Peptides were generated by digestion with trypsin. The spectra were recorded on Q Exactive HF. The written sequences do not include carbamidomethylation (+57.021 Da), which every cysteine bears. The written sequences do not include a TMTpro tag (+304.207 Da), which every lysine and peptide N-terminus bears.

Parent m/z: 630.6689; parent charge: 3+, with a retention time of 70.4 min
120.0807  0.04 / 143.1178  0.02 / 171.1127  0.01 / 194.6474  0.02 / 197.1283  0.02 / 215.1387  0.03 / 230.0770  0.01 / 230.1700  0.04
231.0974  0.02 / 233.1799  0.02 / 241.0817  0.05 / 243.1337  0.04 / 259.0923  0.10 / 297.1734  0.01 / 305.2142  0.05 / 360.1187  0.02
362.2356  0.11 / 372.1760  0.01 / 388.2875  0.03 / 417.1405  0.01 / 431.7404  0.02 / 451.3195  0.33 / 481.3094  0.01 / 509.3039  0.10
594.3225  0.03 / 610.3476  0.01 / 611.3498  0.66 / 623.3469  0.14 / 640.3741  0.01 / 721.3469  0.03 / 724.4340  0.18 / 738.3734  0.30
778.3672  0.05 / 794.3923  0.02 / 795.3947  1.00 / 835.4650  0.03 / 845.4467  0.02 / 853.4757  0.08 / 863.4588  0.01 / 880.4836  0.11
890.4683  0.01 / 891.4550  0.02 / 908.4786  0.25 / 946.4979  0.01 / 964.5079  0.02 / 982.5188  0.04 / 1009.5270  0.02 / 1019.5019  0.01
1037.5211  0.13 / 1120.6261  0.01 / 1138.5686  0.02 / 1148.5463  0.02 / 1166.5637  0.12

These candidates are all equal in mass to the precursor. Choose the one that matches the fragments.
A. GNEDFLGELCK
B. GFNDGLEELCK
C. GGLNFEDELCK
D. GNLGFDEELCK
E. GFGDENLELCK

Choose B, GFNDGLEELCK.

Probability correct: 99%
Ions assigned:
* 795.3947 = b5
* 611.3498 = y2
* 451.3195 = y1
* 738.3734 = b4
* 908.4786 = b6
* 724.4340 = y3
* 623.3469 = b3
* 1037.5211 = b7
* 1166.5637 = b8
* 362.2356 = b1
* 880.4836 = a6
* 259.0923 = int. EE
* 509.3039 = b2
* 853.4757 = y4
* 241.0817 = int. EE-H2O
* 305.2142 = intact tag
* 778.3672 = b5-NH3
* 120.0807 = immonium F
* 982.5188 = y5
* 243.1337 = int. LE
* 835.4650 = y4-H2O
* 721.3469 = b4-NH3
* 594.3225 = y2-NH3
* 215.1387 = int. LE-CO
* 143.1178 = int. GL-CO
* 231.0974 = int. EE-CO
* 1138.5686 = a8
* 891.4550 = b6-NH3
* 1148.5463 = b8-H2O
* 964.5079 = y5-H2O
* 1009.5270 = a7
* 230.0770 = int. ND
* 171.1127 = int. GL
* 481.3094 = a2
* 890.4683 = b6-H2O
* 372.1760 = int. LEE
* 1019.5019 = b7-H2O